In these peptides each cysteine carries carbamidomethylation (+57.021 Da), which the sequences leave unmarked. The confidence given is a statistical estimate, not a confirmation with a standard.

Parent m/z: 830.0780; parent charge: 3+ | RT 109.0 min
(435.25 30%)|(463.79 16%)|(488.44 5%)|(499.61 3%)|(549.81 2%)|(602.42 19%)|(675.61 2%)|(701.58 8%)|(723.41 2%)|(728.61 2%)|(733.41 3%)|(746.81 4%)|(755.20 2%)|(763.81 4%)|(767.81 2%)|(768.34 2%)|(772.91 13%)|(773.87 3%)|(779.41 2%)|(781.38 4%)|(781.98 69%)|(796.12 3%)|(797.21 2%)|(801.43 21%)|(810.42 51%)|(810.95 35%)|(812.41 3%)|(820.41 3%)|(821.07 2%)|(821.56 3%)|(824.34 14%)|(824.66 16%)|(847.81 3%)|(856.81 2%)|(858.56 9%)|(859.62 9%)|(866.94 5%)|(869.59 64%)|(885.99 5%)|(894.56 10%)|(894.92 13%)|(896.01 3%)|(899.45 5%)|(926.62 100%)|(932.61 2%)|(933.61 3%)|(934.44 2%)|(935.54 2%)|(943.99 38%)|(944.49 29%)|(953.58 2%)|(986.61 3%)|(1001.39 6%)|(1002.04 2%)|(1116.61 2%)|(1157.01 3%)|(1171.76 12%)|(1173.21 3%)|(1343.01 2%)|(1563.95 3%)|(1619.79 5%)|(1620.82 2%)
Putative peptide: AAVTGDTVGDPYKDTAGPAVNPMIK [0.90]
Theoretical neutral mass: 2487.2315 Da
Matched intensity: 70%
Cleavages seen: 7 of 24
Neutral mass: 2487.212 Da
Fragment matches: 926.62 -> y9, 781.98 -> b16++, 869.59 -> y8, 810.42 -> b17++, 943.99 -> b20++, 435.25 -> y8++, 801.43 -> y15++ or b17-H2O++, 602.42 -> y5, 463.79 -> y9++, 824.34 -> precursor-H2O+++, 772.91 -> b16-H2O++, 894.92 -> b19++, 1171.76 -> b24++, 701.58 -> y6, 1001.39 -> b21++, 1619.79 -> b17, 488.44 -> y4, 499.61 -> y10++, 1620.82 -> b17 iso1

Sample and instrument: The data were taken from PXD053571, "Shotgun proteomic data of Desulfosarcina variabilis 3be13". The sample is from Desulfosarcina variabilis str. Montpellier. The peptides result from digestion with trypsin. Instrument | Bruker Daltonics amaZon series. MS2 resolution: low (0.5 m/z tolerance).